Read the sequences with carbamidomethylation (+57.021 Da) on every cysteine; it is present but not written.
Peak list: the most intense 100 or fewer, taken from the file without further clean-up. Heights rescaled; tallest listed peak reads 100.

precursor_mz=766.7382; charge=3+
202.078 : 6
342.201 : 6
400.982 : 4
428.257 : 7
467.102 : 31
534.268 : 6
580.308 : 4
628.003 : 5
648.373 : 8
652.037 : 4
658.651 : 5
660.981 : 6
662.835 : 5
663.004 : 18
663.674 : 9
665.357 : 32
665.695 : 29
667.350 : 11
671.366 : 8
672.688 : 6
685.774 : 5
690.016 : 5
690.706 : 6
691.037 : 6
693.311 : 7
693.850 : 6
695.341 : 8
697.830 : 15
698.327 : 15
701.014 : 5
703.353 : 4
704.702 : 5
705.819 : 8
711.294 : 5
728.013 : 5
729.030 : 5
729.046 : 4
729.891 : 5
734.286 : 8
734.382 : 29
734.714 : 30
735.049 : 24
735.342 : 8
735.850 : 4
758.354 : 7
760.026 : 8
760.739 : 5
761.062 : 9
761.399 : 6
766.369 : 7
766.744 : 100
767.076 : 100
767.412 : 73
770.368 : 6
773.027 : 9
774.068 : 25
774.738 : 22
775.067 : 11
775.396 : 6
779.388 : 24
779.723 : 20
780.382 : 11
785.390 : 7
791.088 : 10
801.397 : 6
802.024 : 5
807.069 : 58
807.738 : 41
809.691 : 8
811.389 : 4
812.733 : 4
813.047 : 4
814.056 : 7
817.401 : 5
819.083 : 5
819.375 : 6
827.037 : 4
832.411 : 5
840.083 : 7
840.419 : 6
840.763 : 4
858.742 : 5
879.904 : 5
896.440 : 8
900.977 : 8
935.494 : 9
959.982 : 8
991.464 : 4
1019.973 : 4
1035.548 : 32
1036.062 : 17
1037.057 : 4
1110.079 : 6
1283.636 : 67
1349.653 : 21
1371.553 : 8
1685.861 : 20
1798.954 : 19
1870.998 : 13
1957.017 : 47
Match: EVLSALDIANLRPPENYVER (prob. 0.90)
Chemical formula: C101H164N28O33
Precursor mass error: -3.8 ppm
Explained intensity: 33%
Cleavages seen: 8 of 19
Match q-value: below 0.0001
Measured neutral mass: 2297.193 Da
Order taken from the database: E1-V2, D7-A9, N10-L11, P13-R20
Peak identities:
y9^2+: 580.308
y11^2+: 693.850
y14: 1685.861
y15: 1798.954
y16^2+: 935.494
y17: 1957.017
y18^2+: 1035.548
y18^3+: 690.706
b3: 342.201
b12^2+: 648.373
prec-H2O^3+: 760.739
prec-NH3^3+: 761.062
prec^3+: 766.744
y18^3+ 13C: 691.037
prec-NH3^3+ 13C: 761.399
prec^3+ 13C: 767.076
prec^3+ 13C2: 767.412

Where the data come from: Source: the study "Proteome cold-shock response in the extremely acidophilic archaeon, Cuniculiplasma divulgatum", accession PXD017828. Source species: Cuniculiplasma divulgatum. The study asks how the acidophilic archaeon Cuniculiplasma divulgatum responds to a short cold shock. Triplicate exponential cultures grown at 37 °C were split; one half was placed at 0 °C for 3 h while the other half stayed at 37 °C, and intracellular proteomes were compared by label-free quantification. Sample conditions: strain: S5 (JCM 30642T); material: cells; medium: modified DSMZ medium 88. The digest was prepared with trypsin.